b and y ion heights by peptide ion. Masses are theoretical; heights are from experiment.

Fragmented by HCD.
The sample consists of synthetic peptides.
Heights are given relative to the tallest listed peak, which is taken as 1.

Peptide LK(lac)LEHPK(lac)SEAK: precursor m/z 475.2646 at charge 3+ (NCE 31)
147.1128 (0.74) y1
218.1499 (0.72) y2
314.2074 (0.65) b2
347.2001 (0.16) b5++
366.2003 (0.54) y6++
427.2915 (0.14) b3
434.2245 (0.26) y4
434.7298 (0.44) y7++
495.7846 (0.06) b7++
499.2511 (0.15) y8++
539.3006 (0.04) b8++
555.7931 (0.58) y9++
603.8219 (0.06) b9++
634.3406 (0.18) y5
639.3405 (0.03) b10++
655.8512 (0.52) y10++
693.3930 (0.16) b5
731.3934 (1.00) y6
868.4523 (0.12) y7
990.5618 (0.01) b7
997.4949 (0.02) y8
1077.5939 (0.01) b8
1110.5790 (0.01) y9

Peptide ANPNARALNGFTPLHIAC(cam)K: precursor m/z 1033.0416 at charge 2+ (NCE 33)
147.1128 (1.00) y1
186.0873 (0.51) b2
283.1401 (0.38) b3
307.1435 (0.55) y2
378.1806 (0.50) y3
491.2646 (0.51) y4
628.3235 (0.37) y5
1257.6409 (0.33) y11
1597.8632 (0.34) y14

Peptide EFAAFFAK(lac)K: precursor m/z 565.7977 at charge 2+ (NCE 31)
147.1128 (0.12) y1
277.1183 (0.16) b2
347.2289 (0.30) y2
348.1554 (0.10) b3
356.7050 (0.04) y5++
392.2236 (0.01) y6++
418.2660 (0.31) y3
419.1925 (0.02) b4
565.3344 (1.00) y4
712.4028 (0.33) y5
783.4399 (0.29) y6
854.4771 (0.22) y7
984.4825 (0.01) b8
1001.5455 (0.01) y8

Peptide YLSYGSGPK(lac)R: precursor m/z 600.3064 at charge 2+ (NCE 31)
175.1190 (1.00) y1
277.1547 (0.10) b2
375.2350 (0.23) y2
472.2878 (0.52) y3
529.3093 (0.15) y4
616.3413 (0.13) y5
671.3035 (0.02) b6
673.3628 (0.19) y6
825.3777 (0.06) b8
836.4261 (0.15) y7
923.4581 (0.24) y8
1036.5422 (0.10) y9

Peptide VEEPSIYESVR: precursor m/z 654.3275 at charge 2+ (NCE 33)
175.1190 (0.12) y1
229.1183 (0.52) b2
274.1874 (0.02) y2
327.1663 (0.02) y5++
358.1609 (0.05) b3
361.2194 (0.13) y3
475.7507 (0.22) y8++
490.2620 (0.16) y4
604.7933 (0.02) y10++
653.3253 (0.46) y5
766.4094 (0.13) y6
853.4414 (0.25) y7
950.4942 (1.00) y8
1079.5367 (0.30) y9
1208.5793 (0.07) y10

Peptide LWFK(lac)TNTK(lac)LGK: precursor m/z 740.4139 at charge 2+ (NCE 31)
147.1128 (0.65) y1
204.1343 (0.45) y2
300.1707 (1.00) b2
317.2183 (0.13) y3
366.7162 (0.05) y6++
417.2400 (0.02) y7++
431.7265 (0.01) b6++
447.2391 (0.50) b3
482.2504 (0.05) b7++
517.3344 (0.12) y4
582.3084 (0.04) b8++
590.8323 (0.01) y9++
618.3821 (0.20) y5
667.3611 (0.01) b10++
683.8719 (0.10) y10++
732.4250 (0.56) y6
748.4028 (0.02) b5
833.4727 (0.75) y7
1033.5887 (0.27) y8
1163.6095 (0.05) b8
1180.6572 (0.59) y9
1276.6936 (0.02) b9
1366.7366 (0.04) y10

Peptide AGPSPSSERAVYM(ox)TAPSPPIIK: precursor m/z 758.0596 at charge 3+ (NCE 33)
129.0659 (0.03) b2
147.1128 (0.47) y1
187.1441 (0.06) y3++
226.1186 (0.32) b3
313.1506 (0.05) b4
584.2675 (0.16) b7
853.3961 (1.00) b17++
901.9225 (0.06) b18++

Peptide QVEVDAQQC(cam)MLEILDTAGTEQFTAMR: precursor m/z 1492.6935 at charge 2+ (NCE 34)
175.1190 (0.31) y1
228.1343 (0.30) b2
306.1594 (0.14) y2
357.1768 (0.43) b3
377.1966 (0.21) y3
456.2453 (0.07) b4
478.2442 (0.23) y4
571.2722 (0.08) b5
625.3126 (0.14) y5
642.3093 (0.13) b6
753.3712 (0.42) y6
770.3679 (0.11) b7
882.4138 (0.26) y7
898.4265 (0.05) b8
983.4615 (0.13) y8
1040.4829 (0.70) y9
1111.5200 (0.46) y10
1212.5677 (1.00) y11
1327.5947 (0.64) y12
1440.6787 (0.86) y13
1553.7628 (0.42) y14
1682.8054 (0.31) y15
1795.8895 (0.16) y16
1926.9299 (0.11) y17

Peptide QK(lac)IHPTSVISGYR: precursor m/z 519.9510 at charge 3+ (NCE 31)
175.1190 (0.42) y1
241.6215 (0.02) y4++
290.1661 (0.02) b4++
298.1635 (0.05) y5++
329.1819 (0.06) b2
338.1823 (0.04) y2
338.6925 (0.01) b5++
347.6978 (0.01) y6++
389.2163 (0.02) b6++
395.2037 (0.19) y3
432.7323 (0.01) b7++
441.7376 (0.02) y8++
442.2660 (0.04) b3
482.2358 (1.00) y4
490.2640 (0.11) y9++
558.7935 (0.05) y10++
579.3250 (0.12) b4
595.3198 (0.56) y5
615.3355 (0.01) y11++
694.3882 (0.10) y6
715.3936 (0.04) y12++
777.4254 (0.01) b6
781.4203 (0.29) y7
864.4574 (0.03) b7
882.4680 (0.14) y8
963.5258 (0.06) b8
979.5208 (0.15) y9
1116.5796 (0.01) y10

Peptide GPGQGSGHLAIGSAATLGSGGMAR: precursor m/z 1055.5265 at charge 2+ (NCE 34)
155.0815 (0.03) b2
175.1190 (0.22) y1
340.1616 (0.07) b4
491.2395 (0.07) y5
578.2715 (0.05) y6
635.2930 (0.22) y7
678.2954 (0.32) b8
748.3770 (0.09) y8
785.4119 (0.05) y17++
791.3795 (0.34) b9
849.4247 (0.15) y9
862.4166 (0.28) b10
920.4619 (0.18) y10
975.5007 (0.26) b11
978.4894 (0.07) y22++
991.4990 (0.29) y11
1078.5310 (0.07) y12
1119.5542 (0.06) b13
1135.5525 (1.00) y13
1248.6365 (0.45) y14
1319.6736 (0.85) y15
1432.7577 (0.42) y16
1569.8165 (0.11) y17
1626.8380 (0.13) y18
1770.8916 (0.07) y20

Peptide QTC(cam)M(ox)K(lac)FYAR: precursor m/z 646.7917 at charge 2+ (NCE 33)
175.1190 (0.52) y1
230.1135 (0.09) b2
246.1561 (0.45) y2
409.2194 (0.82) y3
452.2233 (0.03) y6++
556.2878 (1.00) y4
582.7625 (0.03) y8++
756.4039 (0.75) y5
903.4393 (0.27) y6

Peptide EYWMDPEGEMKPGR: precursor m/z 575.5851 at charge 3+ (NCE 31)
165.1002 (0.01) y3++
175.1190 (0.11) y1
229.1477 (0.01) y4++
232.1404 (0.02) y2
293.1132 (0.09) b2
294.6679 (0.01) y5++
329.1932 (0.25) y3
387.7000 (0.10) y7++
452.2213 (0.03) y8++
457.2881 (0.08) y4
479.1925 (0.01) b3
500.7477 (1.00) y9++
558.2611 (0.33) y10++
588.3286 (0.10) y5
610.2330 (0.01) b4
623.7814 (0.19) y11++
716.8210 (0.07) y12++
774.3927 (0.19) y7
798.3527 (0.01) y13++
903.4353 (0.09) y8
951.3553 (0.01) b7
1000.4880 (0.16) y9
1115.5150 (0.05) y10
1246.5554 (0.01) y11

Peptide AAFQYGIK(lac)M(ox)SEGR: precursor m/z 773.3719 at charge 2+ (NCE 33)
143.0815 (0.13) b2
175.1190 (0.26) y1
232.1404 (0.21) y2
290.1499 (0.21) b3
361.1830 (0.06) y3
398.1869 (0.06) y6++
418.2085 (0.14) b4
448.2150 (0.18) y4
564.7713 (0.12) y9++
595.2504 (0.29) y5
638.2933 (0.04) b6
702.3348 (0.06) y11++
795.3665 (0.50) y6
908.4506 (0.12) y7
965.4720 (1.00) y8
1098.5288 (0.04) b9
1128.5354 (0.88) y9
1256.5940 (0.20) y10
1403.6624 (0.07) y11

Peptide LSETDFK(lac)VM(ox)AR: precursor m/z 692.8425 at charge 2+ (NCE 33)
175.1190 (0.44) y1
201.1234 (0.73) b2
246.1561 (0.33) y2
330.1660 (0.10) b3
346.6916 (0.05) y5++
393.1915 (0.66) y3
420.2258 (0.16) y6++
431.2137 (0.05) b4
492.2599 (1.00) y4
528.2631 (0.05) y8++
546.2406 (0.08) b5
692.3760 (0.97) y5
839.4444 (0.87) y6
954.4713 (0.85) y7
1055.5190 (0.90) y8
1184.5616 (0.38) y9
1271.5936 (0.41) y10